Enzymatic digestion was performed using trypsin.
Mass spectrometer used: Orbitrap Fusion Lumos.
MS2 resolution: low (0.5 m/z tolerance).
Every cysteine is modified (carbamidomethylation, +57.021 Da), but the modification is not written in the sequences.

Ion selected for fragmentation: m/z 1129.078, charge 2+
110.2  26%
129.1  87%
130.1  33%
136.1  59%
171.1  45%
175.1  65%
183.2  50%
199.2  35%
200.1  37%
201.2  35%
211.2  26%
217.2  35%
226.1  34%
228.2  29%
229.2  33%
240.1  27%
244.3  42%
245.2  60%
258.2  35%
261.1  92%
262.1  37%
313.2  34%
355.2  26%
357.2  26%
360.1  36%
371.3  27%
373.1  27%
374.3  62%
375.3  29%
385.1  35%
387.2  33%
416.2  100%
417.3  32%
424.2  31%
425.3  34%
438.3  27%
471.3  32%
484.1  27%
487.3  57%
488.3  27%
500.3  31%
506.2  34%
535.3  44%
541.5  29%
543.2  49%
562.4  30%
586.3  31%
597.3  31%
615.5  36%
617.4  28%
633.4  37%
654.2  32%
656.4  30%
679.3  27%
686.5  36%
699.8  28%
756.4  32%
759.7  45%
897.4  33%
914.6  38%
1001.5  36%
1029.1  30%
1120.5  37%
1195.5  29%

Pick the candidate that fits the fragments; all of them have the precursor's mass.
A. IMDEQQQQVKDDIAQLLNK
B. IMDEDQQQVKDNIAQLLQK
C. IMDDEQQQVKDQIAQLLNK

Choice A, IMDEQQQQVKDDIAQLLNK.

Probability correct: 0.99
Peak identities: a2 = 217.2 | b2 = 245.2 | y2 = 261.1 | y3-17 = 357.2 | b3 = 360.1 | y3 = 374.3 | b4-18 = 471.3 | y4 = 487.3 | y5 = 615.5 | b5 = 617.4 | y6 = 686.5 | y8 = 914.6 | b8 = 1001.5 | prec-18^2+ = 1120.5